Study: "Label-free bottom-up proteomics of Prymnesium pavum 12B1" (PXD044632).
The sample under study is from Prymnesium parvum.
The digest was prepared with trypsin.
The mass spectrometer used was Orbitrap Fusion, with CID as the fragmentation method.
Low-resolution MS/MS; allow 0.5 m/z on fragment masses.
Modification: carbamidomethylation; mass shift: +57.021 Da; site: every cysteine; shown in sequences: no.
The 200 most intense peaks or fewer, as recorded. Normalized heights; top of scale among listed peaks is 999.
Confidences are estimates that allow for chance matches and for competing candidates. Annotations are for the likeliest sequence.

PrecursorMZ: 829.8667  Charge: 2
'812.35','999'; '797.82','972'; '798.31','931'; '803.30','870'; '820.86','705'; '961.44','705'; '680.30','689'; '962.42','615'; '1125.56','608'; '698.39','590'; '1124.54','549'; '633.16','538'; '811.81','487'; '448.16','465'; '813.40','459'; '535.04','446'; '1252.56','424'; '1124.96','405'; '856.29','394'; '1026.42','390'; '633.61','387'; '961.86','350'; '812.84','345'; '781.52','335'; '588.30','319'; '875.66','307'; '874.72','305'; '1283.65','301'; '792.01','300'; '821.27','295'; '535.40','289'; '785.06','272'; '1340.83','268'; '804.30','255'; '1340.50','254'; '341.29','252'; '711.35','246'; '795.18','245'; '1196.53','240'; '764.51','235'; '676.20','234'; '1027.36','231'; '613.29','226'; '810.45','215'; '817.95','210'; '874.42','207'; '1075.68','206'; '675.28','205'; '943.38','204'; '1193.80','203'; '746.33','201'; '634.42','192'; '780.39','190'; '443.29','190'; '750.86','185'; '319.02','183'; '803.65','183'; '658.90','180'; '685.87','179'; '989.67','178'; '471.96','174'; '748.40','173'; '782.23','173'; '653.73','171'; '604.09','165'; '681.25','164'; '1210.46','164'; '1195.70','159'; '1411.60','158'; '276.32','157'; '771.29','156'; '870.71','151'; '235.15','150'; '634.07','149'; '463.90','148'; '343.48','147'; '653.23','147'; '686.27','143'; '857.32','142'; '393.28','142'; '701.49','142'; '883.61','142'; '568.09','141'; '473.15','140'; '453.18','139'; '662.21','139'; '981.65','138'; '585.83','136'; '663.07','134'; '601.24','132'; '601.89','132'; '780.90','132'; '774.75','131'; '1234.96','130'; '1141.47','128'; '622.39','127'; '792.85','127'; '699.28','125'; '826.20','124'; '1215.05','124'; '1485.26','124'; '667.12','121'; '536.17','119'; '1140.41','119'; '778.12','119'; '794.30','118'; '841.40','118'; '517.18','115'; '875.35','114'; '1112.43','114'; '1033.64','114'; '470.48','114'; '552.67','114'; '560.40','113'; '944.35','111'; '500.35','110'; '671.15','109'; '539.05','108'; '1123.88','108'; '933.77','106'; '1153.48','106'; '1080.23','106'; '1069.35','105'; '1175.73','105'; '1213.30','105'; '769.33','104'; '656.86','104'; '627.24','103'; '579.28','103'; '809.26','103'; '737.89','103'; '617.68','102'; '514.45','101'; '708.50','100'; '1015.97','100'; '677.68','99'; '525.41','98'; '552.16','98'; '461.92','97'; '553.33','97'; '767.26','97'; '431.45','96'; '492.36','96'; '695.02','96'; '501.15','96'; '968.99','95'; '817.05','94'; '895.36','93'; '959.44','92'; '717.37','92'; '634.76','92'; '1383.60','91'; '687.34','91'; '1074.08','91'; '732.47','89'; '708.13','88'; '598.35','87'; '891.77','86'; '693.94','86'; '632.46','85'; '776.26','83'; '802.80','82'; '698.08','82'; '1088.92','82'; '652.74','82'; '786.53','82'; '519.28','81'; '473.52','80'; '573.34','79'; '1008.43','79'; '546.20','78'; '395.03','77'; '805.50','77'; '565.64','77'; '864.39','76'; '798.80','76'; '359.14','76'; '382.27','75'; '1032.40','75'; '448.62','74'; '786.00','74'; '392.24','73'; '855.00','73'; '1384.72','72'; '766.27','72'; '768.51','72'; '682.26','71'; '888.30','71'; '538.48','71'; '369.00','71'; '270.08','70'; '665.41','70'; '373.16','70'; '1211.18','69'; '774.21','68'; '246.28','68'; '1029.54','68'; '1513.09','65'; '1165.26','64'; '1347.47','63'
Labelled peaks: 276.32: y2 +EK, 448.16: y4 +AT, 519.28: y5 +A, 633.16: y6 +N, 746.33: y7 +I, 803.30: y8 +G, 874.72: y9 +A, 961.44: y10 +S, 1124.54: y11 +Y, 1195.70: y12 +A, 1252.56: y13 +G, 535.04: b6, 698.39: b7 +Y, 856.29: b9 +SA, 1026.42: b11 +GI, 1140.41: b12 +N, 1383.60: b15 +AAT, 359.14: y3-18, 517.18: b6-18, 680.30: b7-18, 767.26: b8-18, 895.36: b10-18, 1008.43: b11-18, 820.86: precursor-18(2+), 681.25: b7-18 13C, 699.28: b7 13C, 857.32: b9 13C, 1027.36: b11 13C, 1384.72: b15 13C
Best hit: M(+15.99)GDSGAYSAGINAATEK, 0.99
Monoisotopic mass: 1657.7254 Da | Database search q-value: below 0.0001 | Source protein: V-type proton ATPase subunit G (AB1Y20_000924, A0AB34K674) | Taxon: Prymnesium parvum | Measured neutral mass: 1657.719 Da